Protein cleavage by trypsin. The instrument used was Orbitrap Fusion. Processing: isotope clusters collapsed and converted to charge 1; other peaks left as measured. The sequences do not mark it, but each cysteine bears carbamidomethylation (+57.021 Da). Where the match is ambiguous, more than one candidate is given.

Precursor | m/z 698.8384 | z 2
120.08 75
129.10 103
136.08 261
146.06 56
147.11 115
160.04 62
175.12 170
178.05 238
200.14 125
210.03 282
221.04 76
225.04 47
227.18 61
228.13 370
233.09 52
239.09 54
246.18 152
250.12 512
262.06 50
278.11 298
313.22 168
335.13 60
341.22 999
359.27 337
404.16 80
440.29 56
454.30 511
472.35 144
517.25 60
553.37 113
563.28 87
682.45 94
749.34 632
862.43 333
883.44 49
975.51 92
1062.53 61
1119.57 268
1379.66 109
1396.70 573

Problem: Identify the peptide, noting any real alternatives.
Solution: NYGSLIGESTAER
Conf.: almost certain

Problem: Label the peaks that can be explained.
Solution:
m/z 136.08: Imm-Y
m/z 175.12: y_1
m/z 250.12: a_2
m/z 278.11: b_2
m/z 335.13: b_3
m/z 404.16: b_4-H2O
m/z 517.25: b_5-H2O
m/z 563.28: y_5
m/z 749.34: y_7
m/z 862.43: y_8
m/z 975.51: y_9
m/z 1119.57: y_11

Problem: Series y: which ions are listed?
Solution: y1, y5, y7, y8, y9 and y11.

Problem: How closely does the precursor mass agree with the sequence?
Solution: Theory gives m/z 698.8388; the error is then -0.6 ppm.

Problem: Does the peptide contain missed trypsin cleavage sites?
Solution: No, none.

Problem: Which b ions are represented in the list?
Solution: b2 and b3.